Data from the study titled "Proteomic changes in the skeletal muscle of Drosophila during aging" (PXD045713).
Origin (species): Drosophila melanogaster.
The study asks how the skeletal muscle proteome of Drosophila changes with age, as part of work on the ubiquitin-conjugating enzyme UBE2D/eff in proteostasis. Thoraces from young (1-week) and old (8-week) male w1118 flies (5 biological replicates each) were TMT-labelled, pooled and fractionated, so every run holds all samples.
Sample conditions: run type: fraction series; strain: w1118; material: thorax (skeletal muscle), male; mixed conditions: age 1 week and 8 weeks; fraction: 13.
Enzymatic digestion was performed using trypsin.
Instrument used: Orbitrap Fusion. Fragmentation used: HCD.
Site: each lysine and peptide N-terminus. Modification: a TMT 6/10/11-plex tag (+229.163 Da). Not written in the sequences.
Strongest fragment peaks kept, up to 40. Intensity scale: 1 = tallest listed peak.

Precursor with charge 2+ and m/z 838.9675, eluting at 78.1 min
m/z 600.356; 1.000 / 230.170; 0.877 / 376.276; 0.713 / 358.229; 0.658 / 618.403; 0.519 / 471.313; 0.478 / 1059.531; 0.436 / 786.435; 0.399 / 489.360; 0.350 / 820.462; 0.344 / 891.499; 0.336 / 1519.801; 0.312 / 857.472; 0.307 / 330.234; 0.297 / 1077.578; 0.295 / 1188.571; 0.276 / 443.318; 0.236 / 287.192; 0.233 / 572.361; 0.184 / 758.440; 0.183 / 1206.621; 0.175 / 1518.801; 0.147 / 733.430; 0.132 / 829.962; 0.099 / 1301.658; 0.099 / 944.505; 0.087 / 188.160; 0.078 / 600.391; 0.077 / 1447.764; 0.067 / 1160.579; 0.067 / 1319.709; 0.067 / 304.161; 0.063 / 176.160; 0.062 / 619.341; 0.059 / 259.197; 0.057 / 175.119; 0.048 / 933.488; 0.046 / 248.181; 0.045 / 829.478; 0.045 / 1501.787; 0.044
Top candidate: GAIEWASDEIK - confident, 99%
Mods: only the fixed ones; Chemical formula: C70[13C]8H123N15[15N]2O23; Precursor mass error: +1.1 ppm; Share of listed intensity explained: 90%
Annotated peaks:
230.170	whole tag
259.197	a1
287.192	b1
330.234	a2
358.229	b2
376.276	y1
443.318	a3
471.313	b3
489.360	y2
572.361	a4
600.356	b4
600.391	y3-H2O
618.403	y3
733.430	y4
758.440	a5
786.435	b5
820.462	y5
829.478	a6
829.962	prec-H2O++
857.472	b6
891.499	y6
944.505	b7
1059.531	b8
1077.578	y7
1160.579	a9
1188.571	b9
1206.621	y8
1301.658	b10
1319.709	y9